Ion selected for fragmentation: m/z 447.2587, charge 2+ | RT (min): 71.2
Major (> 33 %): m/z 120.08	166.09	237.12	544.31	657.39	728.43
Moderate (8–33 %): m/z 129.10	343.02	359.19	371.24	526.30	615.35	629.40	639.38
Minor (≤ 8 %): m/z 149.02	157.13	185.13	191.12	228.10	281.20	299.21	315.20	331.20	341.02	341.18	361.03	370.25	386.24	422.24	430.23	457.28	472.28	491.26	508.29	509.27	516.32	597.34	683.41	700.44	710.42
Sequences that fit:
- ISGTLGKAF [leaning]
- GKLSSAIAF [doubtful]
The evidence is split between these peptides.
Neutral mass: 892.503 Da
What each peak is, assuming the first:
imm F 120.08
y1 166.09
y2 237.12
int. LGK 299.21
a4 331.20
b4-H2O 341.18
b4 359.19
int. LGKA 370.25
y4 422.24
b5 472.28
a7 629.40
b7-H2O 639.38
b7 657.39
a8 700.44
b8-H2O 710.42
b8 728.43

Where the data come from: Organism: Homo sapiens. Recorded for this sample: material: primary tumor tissue (colon); clinical group: colorectal adenocarcinoma; extract: HLA class I peptides (W6/32 immunoprecipitation). Which protease was used? None; the peptides were measured undigested. MS instrument: Orbitrap Ascend.